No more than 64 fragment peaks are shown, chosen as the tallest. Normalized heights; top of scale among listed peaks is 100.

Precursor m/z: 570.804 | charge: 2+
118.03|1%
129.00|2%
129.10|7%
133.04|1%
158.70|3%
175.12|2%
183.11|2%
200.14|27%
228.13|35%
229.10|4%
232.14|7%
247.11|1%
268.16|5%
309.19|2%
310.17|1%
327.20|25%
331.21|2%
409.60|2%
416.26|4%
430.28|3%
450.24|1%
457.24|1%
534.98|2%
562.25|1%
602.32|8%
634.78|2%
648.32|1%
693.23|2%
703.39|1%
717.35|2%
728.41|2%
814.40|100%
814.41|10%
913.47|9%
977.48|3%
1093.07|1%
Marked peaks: y1 (175.12), a2 (200.14), b2 (228.13), b3-H2O (309.19), b3-NH3 (310.17), b3 (327.20), y3 (416.26), y8++ (457.24), y5 (602.32), y6 (717.35), y7 (814.40), y8 (913.47)
Suggested sequence: NLVPDADIQR (confidence 0.99)
Mods: none
Chemical formula: C48H81N15O17
Theoretical neutral mass: 1139.5935 Da
Cleavages seen: 6 of 9
Protein: Phytanoyl-CoA dioxygenase, peroxisomal (PHYH, O14832)
Protein's organism: Homo sapiens
Stretches of unproven order: N1-L2, A6-D7, I8-Q9

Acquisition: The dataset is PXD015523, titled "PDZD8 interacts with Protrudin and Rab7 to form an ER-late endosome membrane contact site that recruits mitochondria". The material is from Homo sapiens. Cleaved with trypsin. Acquisition instrument: Q Exactive Plus. Processing: isotope clusters collapsed and converted to charge 1; other peaks left as measured.